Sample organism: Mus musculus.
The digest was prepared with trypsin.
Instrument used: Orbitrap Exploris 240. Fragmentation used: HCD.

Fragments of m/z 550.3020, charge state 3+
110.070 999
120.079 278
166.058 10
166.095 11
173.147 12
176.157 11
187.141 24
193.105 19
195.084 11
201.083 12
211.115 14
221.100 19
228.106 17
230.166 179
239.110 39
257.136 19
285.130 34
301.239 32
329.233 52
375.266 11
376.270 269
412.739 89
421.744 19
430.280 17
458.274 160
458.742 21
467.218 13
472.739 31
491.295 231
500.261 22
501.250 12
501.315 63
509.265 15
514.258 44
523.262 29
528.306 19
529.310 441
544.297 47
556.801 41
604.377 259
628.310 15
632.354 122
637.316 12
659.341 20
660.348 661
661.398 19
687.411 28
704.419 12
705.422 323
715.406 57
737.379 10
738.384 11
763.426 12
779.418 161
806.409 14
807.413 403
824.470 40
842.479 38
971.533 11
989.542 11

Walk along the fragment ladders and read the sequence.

Precursor: m/z 550.3020; charge: 3+; neutral mass: 1647.884 Da.

y ladder (C-terminus first), start = water + proton (19.018):
y1 376.270: +357.252 = K(+229.16)
y2 491.295: +115.025 = D
y3 604.377: +113.082 = L/I
y4 705.422: +101.045 = T
y5 842.479: +137.057 = H
y6 989.542: +147.063 = F
Remaining mass between the last y ion and MH+: 659.35 = a stretch of undetermined residues

Reading the b ions from the N-terminus, with a proton (1.007) as the start:
b1 329.233: +328.226 = V with the terminal +229.16
b2 458.274: +129.041 = E
b3 529.310: +71.036 = A
b4 660.348: +131.038 = M
b5 807.413: +147.065 = F

The sequence assigned to this spectrum is [+229.1629]-VEAMFHTLDK[+229.1629], and its computed mass is 1647.906 Da. The ladders do not distinguish L from I.

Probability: 0.99
Fragment assignments: 376.270 y1, 491.295 y2, 604.377 y3, 705.422 y4, 842.479 y5, 421.744 y5(2+), 989.542 y6, 329.233 b1, 458.274 b2, 529.310 b3, 660.348 b4, 807.413 b5, 472.739 b6(2+), 523.262 b7(2+), 637.316 b9(2+), 687.411 y4-H2O, 824.470 y5-H2O, 412.739 y5-H2O(2+), 971.533 y6-H2O, 514.258 b7-H2O(2+), 628.310 b9-H2O(2+), 301.239 a1, 430.280 a2, 501.315 a3, 632.354 a4, 779.418 a5, 544.297 precursor-H2O(3+), 201.083 int. EA, 211.115 int. HT-CO, 221.100 int. HT-H2O, 239.110 int. HT, 257.136 int. FH-CO, 285.130 int. FH, 467.218 int. HTLD, 110.070 H immonium, 120.079 F immonium, 230.166 cleaved tag